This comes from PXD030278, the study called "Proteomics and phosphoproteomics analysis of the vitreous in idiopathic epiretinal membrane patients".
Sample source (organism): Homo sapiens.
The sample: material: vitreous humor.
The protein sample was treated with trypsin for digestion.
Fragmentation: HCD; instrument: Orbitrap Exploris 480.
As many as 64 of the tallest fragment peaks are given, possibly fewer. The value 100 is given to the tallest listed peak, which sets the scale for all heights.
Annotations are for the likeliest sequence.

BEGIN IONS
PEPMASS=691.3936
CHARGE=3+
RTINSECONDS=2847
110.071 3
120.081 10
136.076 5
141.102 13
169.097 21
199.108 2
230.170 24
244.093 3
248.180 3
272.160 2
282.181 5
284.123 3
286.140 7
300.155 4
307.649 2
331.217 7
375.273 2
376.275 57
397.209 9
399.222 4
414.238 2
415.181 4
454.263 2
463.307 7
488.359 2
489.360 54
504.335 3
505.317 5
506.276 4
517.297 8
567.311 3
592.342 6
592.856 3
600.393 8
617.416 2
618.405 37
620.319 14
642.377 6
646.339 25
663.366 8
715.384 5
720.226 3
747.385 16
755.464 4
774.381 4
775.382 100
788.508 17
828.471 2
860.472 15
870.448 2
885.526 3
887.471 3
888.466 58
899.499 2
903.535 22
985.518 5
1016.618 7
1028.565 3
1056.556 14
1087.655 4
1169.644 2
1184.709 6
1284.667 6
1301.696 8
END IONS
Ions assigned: 376.275 is y1 | 489.360 is y2 | 618.405 is y3 | 788.508 is y4 | 903.535 is y5 | 1016.618 is y6 | 1087.655 is y7 | 1184.709 is y8 | 592.856 is y8++ | 331.217 is b1 | 517.297 is b2 | 646.339 is b3 | 775.382 is b4 | 888.466 is b5 | 985.518 is b6 | 1056.556 is b7 | 1169.644 is b8 | 1284.667 is b9 | 600.393 is y3-H2O | 885.526 is y5-H2O | 870.448 is b5-H2O | 747.385 is a4 | 860.472 is a5 | 1028.565 is a7 | 141.102 is int PA-CO | 169.097 is int PA | 272.160 is int K[Acetyl]E-CO | 282.181 is int IPA | 286.140 is int DK[Acetyl] | 300.155 is int K[Acetyl]E | 397.209 is int PALD | 399.222 is int LDK[Acetyl] | 415.181 is int DK[Acetyl]E | 567.311 is int PALDK[Acetyl] | 230.170 is cleaved tag
First choice: [TMT6plex]-TWEEIPALDK[Acetyl]ELK[TMT6plex]
P(correct): 0.90
Modified residues: a TMT 6/10/11-plex tag on the N-terminus, acetylation on K10 and a TMT 6/10/11-plex tag on K13
Formula: C90[13C]8H156N18[15N]2O28
Calculated monoisotopic mass: 2071.1607 Da
Mass error: -0.8 ppm
Intensity explained: 82%
Backbone bonds with an ion: 12 of 12
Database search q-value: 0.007
Protein match: Maltose/maltodextrin-binding periplasmic protein (malE, P0AEX9)
Residues the ladder does not order: none